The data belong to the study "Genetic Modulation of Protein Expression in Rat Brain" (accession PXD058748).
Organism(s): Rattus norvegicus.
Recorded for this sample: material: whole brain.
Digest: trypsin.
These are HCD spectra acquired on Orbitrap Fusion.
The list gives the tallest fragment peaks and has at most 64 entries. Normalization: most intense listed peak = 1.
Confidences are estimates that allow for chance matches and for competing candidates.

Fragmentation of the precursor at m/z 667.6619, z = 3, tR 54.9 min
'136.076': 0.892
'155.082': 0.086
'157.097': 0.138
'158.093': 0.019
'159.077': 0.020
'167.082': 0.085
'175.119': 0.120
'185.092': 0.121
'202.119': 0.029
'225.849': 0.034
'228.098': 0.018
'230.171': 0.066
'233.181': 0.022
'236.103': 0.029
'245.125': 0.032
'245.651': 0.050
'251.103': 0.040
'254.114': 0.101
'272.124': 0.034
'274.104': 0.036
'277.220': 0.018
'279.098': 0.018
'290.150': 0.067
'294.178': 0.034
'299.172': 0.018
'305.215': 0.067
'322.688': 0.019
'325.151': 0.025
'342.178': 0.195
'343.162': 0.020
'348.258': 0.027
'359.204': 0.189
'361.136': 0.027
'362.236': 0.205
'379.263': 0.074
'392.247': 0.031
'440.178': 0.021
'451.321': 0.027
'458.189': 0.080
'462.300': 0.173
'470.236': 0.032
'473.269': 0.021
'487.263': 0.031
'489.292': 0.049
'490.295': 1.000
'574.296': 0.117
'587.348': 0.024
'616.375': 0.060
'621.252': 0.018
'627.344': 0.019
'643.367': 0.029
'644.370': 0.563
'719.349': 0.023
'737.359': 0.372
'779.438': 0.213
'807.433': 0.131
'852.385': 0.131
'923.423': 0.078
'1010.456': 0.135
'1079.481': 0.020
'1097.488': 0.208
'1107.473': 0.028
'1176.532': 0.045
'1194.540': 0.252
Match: [+304.2071]-GQPGYPSSADYSQPSR (99%)
Calculated monoisotopic mass: 1999.9560 Da | Share of listed intensity explained: 90% | Cleavages seen: 14 of 15 | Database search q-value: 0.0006 | Protein match: Protein bassoon (Bsn, O88778) | Residues: 3690-3705 | Species: Rattus norvegicus | Measured neutral mass: 1999.964 Da | Residues the ladder does not order: P14-S15
Peak annotations:
y1 175.119
y3 359.204
y4 487.263
y5 574.296
y6 737.359
y7 852.385
y8 923.423
y9 1010.456
y10 1097.488
y11 1194.540
b1 362.236
b2 490.295
b3 587.348
b4 644.370
b5 807.433
y1-NH3 158.093
y2-NH3 245.125
y3-NH3 342.178
y4-NH3 470.236
y6-H2O 719.349
y10-H2O 1079.481
y11-H2O 1176.532
b2-NH3 473.269
b4-NH3 627.344
a2 462.300
a4 616.375
a5 779.438
internal PG 155.082
internal PS-CO 157.097
internal SA 159.077
internal PS-H2O 167.082
internal PS 185.092
internal YS 251.103
internal PSS-H2O 254.114
internal PSS 272.124
internal SAD 274.104
internal DY 279.098
internal PSSA 343.162
internal SSAD 361.136
internal PSSAD 458.189
internal PSSADY 621.252
imm Y 136.076
cleaved tag 305.215